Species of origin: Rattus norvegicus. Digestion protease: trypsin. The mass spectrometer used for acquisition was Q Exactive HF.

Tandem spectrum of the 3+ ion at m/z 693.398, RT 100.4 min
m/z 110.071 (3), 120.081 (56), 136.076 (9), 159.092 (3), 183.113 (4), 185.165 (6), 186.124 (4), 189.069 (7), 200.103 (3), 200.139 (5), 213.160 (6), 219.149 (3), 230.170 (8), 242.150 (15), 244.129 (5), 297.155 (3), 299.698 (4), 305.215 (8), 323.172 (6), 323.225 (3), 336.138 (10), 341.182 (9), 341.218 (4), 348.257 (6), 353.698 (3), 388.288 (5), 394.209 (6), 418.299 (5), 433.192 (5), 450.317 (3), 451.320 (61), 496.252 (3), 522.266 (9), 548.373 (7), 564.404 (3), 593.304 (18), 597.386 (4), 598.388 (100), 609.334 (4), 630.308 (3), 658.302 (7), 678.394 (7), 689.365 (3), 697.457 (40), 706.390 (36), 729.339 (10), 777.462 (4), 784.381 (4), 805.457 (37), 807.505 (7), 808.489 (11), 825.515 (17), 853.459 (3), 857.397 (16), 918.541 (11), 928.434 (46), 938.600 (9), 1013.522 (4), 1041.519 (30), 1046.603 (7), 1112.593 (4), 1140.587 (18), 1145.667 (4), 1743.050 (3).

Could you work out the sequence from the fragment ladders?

Since the precursor at m/z 693.398 has charge 3+, its neutral mass is 2077.172 Da.

y-ion ladder, read starting at the C-terminus, from H2O plus a proton (19.018):
y1 451.320: +432.302 = K(+304.21)
y2 598.388: +147.068 = F
y3 697.457: +99.069 = V
y4 825.515: +128.058 = Q
y5 938.600: +113.085 = L/I
y ion 1743.050: +804.450 = a gap, left open
Difference between MH+ and the last y ion: 335.13 = a gap, left open

b series read N-terminus first; origin at a proton (1.007):
b2 189.069: +188.062 = tentatively G + M, or S + T, order unknown
b3 336.138: +147.069 = F
b4 433.192: +97.054 = P
b ion 658.302: +225.110 = tentatively P + Q, order unknown
b ion 729.339: +71.037 = A
b ion 857.397: +128.058 = Q
b ion 928.434: +71.037 = A
b ion 1041.519: +113.085 = L/I
b ion 1140.587: +99.068 = V

Putting the steps together: [gap 188.062]FP[gap 225.110]AQALVLQVFK(tmtpro). This is not a full sequence. L = Leu or Ile.

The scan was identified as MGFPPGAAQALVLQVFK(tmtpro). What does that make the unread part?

The gap of 188.062 is MG, calculated 188.062.
The gap of 225.110 is PGA, calculated 225.111.
Calculated mass 2077.172 Da; observed 2077.172 Da.

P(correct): 0.99
Ions assigned:
598.388  y2
451.320  y1
120.081  immonium F
928.434  b10
697.457  y3
1041.519  b11
1140.587  b12
825.515  y4
857.397  b9
242.150  LQ internal
808.489  y4-17
729.339  b8
336.138  b3
522.266  PPGAAQ internal
938.600  y5
305.215  intact tag
807.505  y4-18
658.302  b7
189.069  b2
185.165  LV-28 internal
323.172  PPGA internal
213.160  LV internal
394.209  PPGAA internal
433.192  b4
299.698  y2(2+)
1013.522  a11
1112.593  a12
341.218  VLQ internal
297.155  PGAA internal
1743.050  y14
496.252  PGAAQA internal
200.103  AQ internal
630.308  a7